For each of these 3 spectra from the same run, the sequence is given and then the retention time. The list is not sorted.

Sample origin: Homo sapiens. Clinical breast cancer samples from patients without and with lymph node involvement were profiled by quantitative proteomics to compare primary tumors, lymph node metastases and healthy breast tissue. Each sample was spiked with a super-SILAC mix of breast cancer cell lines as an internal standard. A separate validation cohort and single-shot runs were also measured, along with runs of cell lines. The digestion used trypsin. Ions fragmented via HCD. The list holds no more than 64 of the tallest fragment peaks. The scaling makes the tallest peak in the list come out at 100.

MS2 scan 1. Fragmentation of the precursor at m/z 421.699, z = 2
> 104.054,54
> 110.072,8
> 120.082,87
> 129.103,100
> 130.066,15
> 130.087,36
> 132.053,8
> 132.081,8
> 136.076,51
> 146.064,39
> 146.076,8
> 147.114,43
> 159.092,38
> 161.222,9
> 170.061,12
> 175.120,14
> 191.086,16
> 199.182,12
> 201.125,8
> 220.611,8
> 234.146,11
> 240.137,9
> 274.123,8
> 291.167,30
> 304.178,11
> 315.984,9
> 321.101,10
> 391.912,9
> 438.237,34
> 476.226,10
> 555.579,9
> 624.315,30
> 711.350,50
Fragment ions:
| m/z | ion |
|---|---|
| 147.114 | y(1) |
| 234.146 | y(2) |
| 291.167 | y(3) |
| 438.237 | y(4) |
| 624.315 | y(5) |
| 711.350 | y(6) |
| 129.103 | y(1)-H2O |
| 130.087 | y(1)-NH3 |
| 191.086 | a(2) |
| 274.123 | int(SW) |
| 104.054 | imm M |
| 120.082 | imm F |
| 159.092 | imm W |
Plausible peptides: {"MSWFGSK": "almost certain"}
Retention time: 119.0 min

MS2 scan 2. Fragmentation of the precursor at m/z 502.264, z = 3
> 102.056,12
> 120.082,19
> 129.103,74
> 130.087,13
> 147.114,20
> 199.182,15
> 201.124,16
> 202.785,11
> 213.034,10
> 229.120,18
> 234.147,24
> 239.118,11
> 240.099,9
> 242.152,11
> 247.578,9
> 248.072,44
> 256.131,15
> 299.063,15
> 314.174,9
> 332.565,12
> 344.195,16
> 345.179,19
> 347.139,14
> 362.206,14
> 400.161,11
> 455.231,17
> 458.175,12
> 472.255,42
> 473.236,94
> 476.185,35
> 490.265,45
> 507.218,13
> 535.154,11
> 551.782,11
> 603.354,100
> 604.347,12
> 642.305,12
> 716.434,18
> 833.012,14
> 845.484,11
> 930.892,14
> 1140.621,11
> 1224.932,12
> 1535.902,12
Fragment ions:
| m/z | ion |
|---|---|
| 147.114 | y(1) |
| 234.147 | y(2) |
| 362.206 | y(3) |
| 490.265 | y(4) |
| 603.354 | y(5) |
| 716.434 | y(6) |
| 845.484 | y(7) |
| 248.072 | b(2) |
| 347.139 | b(3) |
| 476.185 | b(4) |
| 129.103 | y(1)-H2O |
| 130.087 | y(1)-NH3 |
| 344.195 | y(3)-H2O |
| 345.179 | y(3)-NH3 |
| 472.255 | y(4)-H2O |
| 473.236 | y(4)-NH3 |
| 458.175 | b(4)-H2O |
| 201.124 | int(VE-CO) |
| 229.120 | int(VE) |
| 242.152 | int(LQ) |
| 314.174 | int(EIA) |
| 102.056 | imm E |
Plausible peptides: {"SC(cam)VEIAELLQQSK": "almost certain"}
Retention time: 186.3 min

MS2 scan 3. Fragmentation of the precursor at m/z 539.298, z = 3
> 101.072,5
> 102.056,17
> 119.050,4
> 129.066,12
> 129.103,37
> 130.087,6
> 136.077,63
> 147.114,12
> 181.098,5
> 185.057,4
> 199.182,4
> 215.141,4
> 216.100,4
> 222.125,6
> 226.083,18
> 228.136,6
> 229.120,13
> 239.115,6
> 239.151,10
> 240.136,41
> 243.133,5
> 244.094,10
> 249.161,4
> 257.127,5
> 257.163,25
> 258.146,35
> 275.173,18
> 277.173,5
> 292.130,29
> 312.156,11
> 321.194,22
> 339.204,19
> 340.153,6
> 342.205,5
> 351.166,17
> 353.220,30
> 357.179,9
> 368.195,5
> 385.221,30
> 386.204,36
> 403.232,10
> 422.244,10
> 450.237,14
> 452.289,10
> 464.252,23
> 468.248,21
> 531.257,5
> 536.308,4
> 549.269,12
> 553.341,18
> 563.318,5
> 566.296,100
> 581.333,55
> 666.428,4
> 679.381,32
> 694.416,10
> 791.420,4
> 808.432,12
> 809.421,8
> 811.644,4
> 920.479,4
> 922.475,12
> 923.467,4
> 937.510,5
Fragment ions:
| m/z | ion |
|---|---|
| 147.114 | y(1) |
| 275.173 | y(2) |
| 403.232 | y(3) |
| 566.296 | y(4) |
| 679.381 | y(5) |
| 808.432 | y(6) |
| 922.475 | y(7) |
| 240.136 | b(2) |
| 339.204 | b(3) |
| 468.248 | b(4) |
| 581.333 | b(5) |
| 694.416 | b(6) |
| 937.510 | b(8) |
| 129.103 | y(1)-H2O |
| 130.087 | y(1)-NH3 |
| 257.163 | y(2)-H2O |
| 258.146 | y(2)-NH3 |
| 385.221 | y(3)-H2O |
| 386.204 | y(3)-NH3 |
| 549.269 | y(4)-NH3 |
| 222.125 | b(2)-H2O |
| 321.194 | b(3)-H2O |
| 450.237 | b(4)-H2O |
| 563.318 | b(5)-H2O |
| 920.479 | b(8)-NH3 |
| 553.341 | a(5) |
| 215.141 | int(EI-CO) |
| 216.100 | int(NE-CO) |
| 226.083 | int(NE-H2O) |
| 228.136 | int(LN) |
| 229.120 | int(VE) |
| 243.133 | int(EI) |
| 244.094 | int(NE) |
| 257.127 | int(QQ) |
| 292.130 | int(YQ) |
| 342.205 | int(VEI) |
| 357.179 | int(LNE) |
| 101.072 | imm Q |
| 102.056 | imm E |
| 136.077 | imm Y |
Plausible peptides: {"(pyro)-QKVEILNELYQQK": "almost certain"}
Retention time: 193.2 min